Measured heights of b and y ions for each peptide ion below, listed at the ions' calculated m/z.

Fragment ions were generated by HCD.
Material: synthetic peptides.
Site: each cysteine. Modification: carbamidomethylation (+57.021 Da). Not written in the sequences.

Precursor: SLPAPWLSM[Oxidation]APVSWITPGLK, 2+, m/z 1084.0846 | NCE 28
1798.956; 531 y16 / 1515.824; 547 y14 / 1402.740; 1658 y13 / 1315.708; 584 y12
1168.672; 1124 y11 / 1097.635; 2109 y10 / 1070.534; 601 b10 / 1040.569; 156 y19²⁺
999.497; 118 b9 / 984.027; 9999 y18²⁺ / 935.500; 296 y17²⁺ / 901.514; 546 y8
899.982; 9169 y16²⁺ / 814.482; 379 y7 / 765.429; 420 b7 / 652.345; 437 b6
628.403; 426 y6 / 515.319; 1448 y5 / 414.271; 2807 y4 / 369.213; 612 b4
298.176; 701 b3 / 260.197; 102 y2 / 201.123; 312 b2 / 147.113; 166 y1

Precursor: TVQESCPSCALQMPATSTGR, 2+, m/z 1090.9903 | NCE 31
1852.799; 420 y17 / 1723.756; 1214 y16 / 1636.724; 1035 y15 / 1476.693; 7231 y14
1379.641; 653 y13 / 1292.609; 917 y12 / 1132.578; 1390 y11 / 1061.541; 1802 y10
948.457; 2282 y9 / 820.398; 3542 y8 / 818.866; 281 y15²⁺ / 738.850; 375 y14²⁺
705.287; 264 b6 / 689.358; 9999 y7 / 592.305; 529 y6 / 545.257; 694 b5
521.268; 799 y5 / 458.225; 1006 b4 / 420.220; 840 y4 / 333.188; 720 y3
329.182; 1133 b3 / 232.140; 509 y2 / 201.123; 765 b2 / 175.119; 884 y1

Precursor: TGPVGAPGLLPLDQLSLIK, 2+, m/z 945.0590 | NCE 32
1534.920; 1416 y15 / 1477.899; 510 y14 / 1406.862; 9999 y13 / 1309.809; 605 y12
1139.703; 1256 y10 / 1026.619; 5068 y9 / 866.024; 254 y17²⁺ / 863.499; 760 b10
816.483; 480 y7 / 750.414; 514 b9 / 703.935; 568 y13²⁺ / 701.456; 1131 y6
573.397; 437 y5 / 483.256; 2418 b6 / 460.313; 509 y4 / 412.219; 484 b5
355.198; 583 b4 / 260.197; 368 y2 / 256.129; 1383 b3 / 147.113; 368 y1

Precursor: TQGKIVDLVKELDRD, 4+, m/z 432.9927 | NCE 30
1102.574; 1631 y9 / 874.463; 1835 y7 / 775.394; 7382 y6 / 657.867; 6899 y11²⁺
647.299; 9999 y5 / 601.325; 5610 y10²⁺ / 551.791; 7509 y9²⁺ / 543.305; 2995 y14³⁺
532.642; 856 b14³⁺ / 518.257; 5068 y4 / 500.619; 4023 y13³⁺ / 494.277; 3757 y8²⁺
437.735; 2160 y7²⁺ / 405.173; 2822 y3 / 388.201; 5546 y6²⁺ / 290.146; 2423 y2
230.114; 2707 b2 / 134.045; 2759 y1

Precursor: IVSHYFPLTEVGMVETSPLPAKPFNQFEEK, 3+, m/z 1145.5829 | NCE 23
1580.297; 1081 b28²⁺ / 1573.808; 891 b14 / 1544.811; 2685 y13 / 1499.749; 1647 y26²⁺
1418.217; 5322 y25²⁺ / 1344.683; 9999 y24²⁺ / 1334.674; 2272 y11 / 1286.678; 1007 b11
1239.615; 845 y22²⁺ / 1187.609; 983 b10 / 1124.570; 2280 y20²⁺ / 1046.525; 3715 y18²⁺
1038.489; 2226 y8 / 866.949; 1488 y15²⁺ / 816.425; 822 y14²⁺ / 772.909; 1158 y13²⁺
747.382; 7753 b6 / 737.874; 1483 b13²⁺ / 680.325; 2121 y5 / 672.353; 2300 b12²⁺
667.841; 2130 y11²⁺ / 600.314; 5615 b5 / 552.266; 785 y4 / 437.251; 3042 b4
276.155; 1820 y2 / 147.113; 828 y1

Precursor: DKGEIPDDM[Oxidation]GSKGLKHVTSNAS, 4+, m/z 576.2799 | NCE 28
880.418; 605 y17²⁺ / 870.384; 844 b8 / 862.917; 926 b16²⁺ / 774.378; 782 y15²⁺
755.357; 577 b7 / 733.023; 3923 b21³⁺ / 709.344; 5414 b20³⁺ / 671.330; 1542 b19³⁺
643.347; 507 y13²⁺ / 642.319; 696 b18³⁺ / 608.637; 636 b17³⁺ / 543.277; 7753 b5
430.193; 4387 b4 / 301.151; 660 b3 / 244.129; 2956 b2 / 177.087; 2279 y2
106.050; 9999 y1

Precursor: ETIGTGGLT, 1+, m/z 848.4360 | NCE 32
729.378; 2649 b8 / 618.346; 7685 y7 / 616.294; 7792 b7 / 559.272; 1940 b6
505.262; 9272 y6 / 502.251; 3379 b5 / 448.240; 4067 y5 / 401.203; 4082 b4
347.193; 3010 y4 / 344.182; 1321 b3 / 233.150; 4724 y2 / 231.098; 9999 b2
120.066; 1606 y1